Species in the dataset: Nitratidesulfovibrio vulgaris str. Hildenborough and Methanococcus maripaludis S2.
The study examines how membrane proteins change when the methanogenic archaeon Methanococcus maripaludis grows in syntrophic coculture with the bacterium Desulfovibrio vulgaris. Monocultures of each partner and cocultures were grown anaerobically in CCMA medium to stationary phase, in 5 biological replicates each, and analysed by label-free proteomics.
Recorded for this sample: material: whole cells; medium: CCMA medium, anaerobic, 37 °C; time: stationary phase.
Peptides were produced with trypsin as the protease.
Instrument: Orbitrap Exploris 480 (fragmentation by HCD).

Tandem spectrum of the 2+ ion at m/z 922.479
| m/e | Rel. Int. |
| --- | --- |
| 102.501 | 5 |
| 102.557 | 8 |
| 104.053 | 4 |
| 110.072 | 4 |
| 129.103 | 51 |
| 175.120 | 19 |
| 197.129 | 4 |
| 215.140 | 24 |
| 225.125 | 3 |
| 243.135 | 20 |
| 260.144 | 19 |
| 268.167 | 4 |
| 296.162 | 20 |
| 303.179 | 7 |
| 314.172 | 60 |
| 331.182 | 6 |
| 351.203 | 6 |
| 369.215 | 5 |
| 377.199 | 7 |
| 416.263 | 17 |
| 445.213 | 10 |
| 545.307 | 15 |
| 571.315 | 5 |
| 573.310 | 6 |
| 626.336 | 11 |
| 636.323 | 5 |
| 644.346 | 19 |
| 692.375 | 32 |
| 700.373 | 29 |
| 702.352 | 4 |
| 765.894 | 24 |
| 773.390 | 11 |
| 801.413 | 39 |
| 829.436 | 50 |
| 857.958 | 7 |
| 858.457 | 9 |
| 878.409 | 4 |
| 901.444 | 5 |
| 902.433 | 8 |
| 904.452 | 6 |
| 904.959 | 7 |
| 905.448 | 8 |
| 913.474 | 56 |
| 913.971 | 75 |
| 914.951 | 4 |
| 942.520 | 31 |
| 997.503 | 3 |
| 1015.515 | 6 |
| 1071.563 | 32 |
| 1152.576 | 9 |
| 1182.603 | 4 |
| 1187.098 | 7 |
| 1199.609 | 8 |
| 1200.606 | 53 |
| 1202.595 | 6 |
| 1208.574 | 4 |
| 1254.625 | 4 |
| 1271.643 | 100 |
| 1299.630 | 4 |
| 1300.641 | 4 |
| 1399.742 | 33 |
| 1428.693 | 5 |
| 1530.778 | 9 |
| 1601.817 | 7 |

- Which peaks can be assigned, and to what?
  [(175.120, "y1"), (303.179, "y2"), (416.263, "y3"), (545.307, "y4"), (692.375, "y5"), (829.436, "y6"), (942.520, "y7"), (1071.563, "y8"), (1200.606, "y9"), (1271.643, "y10"), (636.323, "y10++"), (1399.742, "y11"), (700.373, "y11++"), (1530.778, "y12"), (765.894, "y12++"), (1601.817, "y13"), (801.413, "y13++"), (857.958, "y14++"), (243.135, "b2"), (314.172, "b3"), (445.213, "b4"), (573.310, "b5"), (644.346, "b6"), (773.390, "b7"), (902.433, "b8"), (1015.515, "b9"), (1152.576, "b10"), (1428.693, "b12"), (1182.603, "y9-H2O"), (1254.625, "y10-NH3"), (225.125, "b2-H2O"), (296.162, "b3-H2O"), (626.336, "b6-H2O"), (997.503, "b9-H2O"), (215.140, "a2"), (913.474, "prec-H2O++"), (913.971, "prec-NH3++"), (260.144, "int MK"), (331.182, "int AMK"), (104.053, "imm(M)"), (110.072, "imm(H)"), (858.457, "y14++ iso1")]

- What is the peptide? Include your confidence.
  EIAMKAEELHFELQR
Conf.: almost certain

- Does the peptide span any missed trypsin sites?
  1: after K5.

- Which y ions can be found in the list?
  y1, y2, y3, y4, y5, y6, y7, y8, y9, y10, y11, y12, y13 and y14.

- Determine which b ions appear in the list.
  b2, b3, b4, b5, b6, b7, b8, b9, b10 and b12.

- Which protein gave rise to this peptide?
  Pyruvate kinase (pyk, Q728T8, Nitratidesulfovibrio vulgaris), residues 328 to 342.